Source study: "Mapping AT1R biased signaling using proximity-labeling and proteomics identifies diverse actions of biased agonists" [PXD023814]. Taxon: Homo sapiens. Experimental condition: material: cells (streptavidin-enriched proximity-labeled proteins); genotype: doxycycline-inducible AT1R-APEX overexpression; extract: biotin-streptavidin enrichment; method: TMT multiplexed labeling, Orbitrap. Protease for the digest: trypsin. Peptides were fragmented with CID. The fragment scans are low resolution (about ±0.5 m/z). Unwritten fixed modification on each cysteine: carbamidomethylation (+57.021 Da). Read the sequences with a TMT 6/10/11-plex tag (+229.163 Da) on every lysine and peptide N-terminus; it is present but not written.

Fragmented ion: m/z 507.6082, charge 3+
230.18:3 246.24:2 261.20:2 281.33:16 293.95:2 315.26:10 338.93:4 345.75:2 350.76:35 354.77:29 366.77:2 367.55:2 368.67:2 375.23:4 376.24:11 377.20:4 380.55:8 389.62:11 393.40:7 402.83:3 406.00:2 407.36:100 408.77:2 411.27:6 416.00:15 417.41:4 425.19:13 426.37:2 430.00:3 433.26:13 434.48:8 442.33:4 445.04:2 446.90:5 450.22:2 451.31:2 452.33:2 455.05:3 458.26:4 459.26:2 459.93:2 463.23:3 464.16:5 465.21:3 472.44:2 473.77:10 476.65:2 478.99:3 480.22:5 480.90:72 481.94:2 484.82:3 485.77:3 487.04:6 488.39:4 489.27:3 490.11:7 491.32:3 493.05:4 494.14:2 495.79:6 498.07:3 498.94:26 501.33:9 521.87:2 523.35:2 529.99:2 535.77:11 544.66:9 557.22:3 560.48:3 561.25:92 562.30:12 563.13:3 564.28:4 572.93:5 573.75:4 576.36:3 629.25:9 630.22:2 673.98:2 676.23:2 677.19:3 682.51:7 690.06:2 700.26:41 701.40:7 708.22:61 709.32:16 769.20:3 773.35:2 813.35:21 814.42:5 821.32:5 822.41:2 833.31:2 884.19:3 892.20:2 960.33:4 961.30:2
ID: EAAQAIFPSMAR
Posterior probability: 0.99
Other contenders: none in contention
Mods: only the fixed ones
Mass error: +0.5 ppm
Backbone bonds with an ion: 6 of 11
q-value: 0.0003
Taxon: Homo sapiens
Ions assigned:
ion	m/z
b6++	407.36
y5	561.25
b7++	480.90
y6	708.22
b5	700.26
b5++	350.76
y6++	354.77
b6	813.35
y6 iso1	709.32
y5++	281.33
y5 iso1	562.30
b4++	315.26
b4	629.25
b3	501.33
b5 iso1	701.40
y7++	411.27
y4	464.16
y7	821.32
b6 iso1	814.42
y7 iso1	822.41
b4 iso1	630.22